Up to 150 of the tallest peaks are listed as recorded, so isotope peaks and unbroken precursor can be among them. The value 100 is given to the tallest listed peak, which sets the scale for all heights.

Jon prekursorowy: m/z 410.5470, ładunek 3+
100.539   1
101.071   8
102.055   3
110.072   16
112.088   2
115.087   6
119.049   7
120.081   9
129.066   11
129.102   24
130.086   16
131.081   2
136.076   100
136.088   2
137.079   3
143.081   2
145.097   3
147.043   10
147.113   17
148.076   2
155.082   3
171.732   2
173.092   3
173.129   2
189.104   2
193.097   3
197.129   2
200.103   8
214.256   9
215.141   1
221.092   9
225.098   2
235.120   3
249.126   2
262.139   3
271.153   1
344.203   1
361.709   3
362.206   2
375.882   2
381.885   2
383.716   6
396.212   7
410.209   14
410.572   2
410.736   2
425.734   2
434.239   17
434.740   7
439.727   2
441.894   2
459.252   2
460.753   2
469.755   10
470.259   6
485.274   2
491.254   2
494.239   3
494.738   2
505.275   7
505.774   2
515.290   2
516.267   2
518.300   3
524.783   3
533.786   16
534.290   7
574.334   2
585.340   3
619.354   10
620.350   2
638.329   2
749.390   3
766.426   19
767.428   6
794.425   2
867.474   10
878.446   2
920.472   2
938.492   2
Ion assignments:
y1 147.113
y3 362.206
y4 518.300
y5 619.354
y6 766.426
y6 2+ 383.716
y7 867.474
y7 2+ 434.239
y8 938.492
y8 2+ 469.755
y9 2+ 505.275
y10 2+ 533.786
b2 221.092
y1-H2O 129.102
y1-NH3 130.086
y3-NH3 2+ 173.092
y6-NH3 749.390
y8-H2O 2+ 460.753
y10-H2O 2+ 524.783
a2 193.097
int AA-CO 115.087
int GA 129.066
int AA 143.081
int GAA 200.103
imm Q 101.071
imm R-NH3 112.088
imm F 120.081
imm Y 136.076
imm Y 13C 137.079
y7 2+ 13C 434.740
y8 2+ 13C 470.259
y9 2+ 13C 505.774
y10 2+ 13C 534.290
y6 13C 767.428
Candidate: YGAATFTRSQK (confident, 99%)
Formula: C54H84N16O17 | Bond coverage: 9 of 10 | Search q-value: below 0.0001 | Protein: Pregnancy zone protein (Pzp, Q61838) | Taxon: Mus musculus | Observed mass: 1228.619 Da

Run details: This sample is of Mus musculus origin. Sample conditions: strain: C57BL/10J; extract: SDS lysate, MED FASP LysC and trypsin digest. The protease used was trypsin. These are HCD spectra acquired on Q Exactive HF.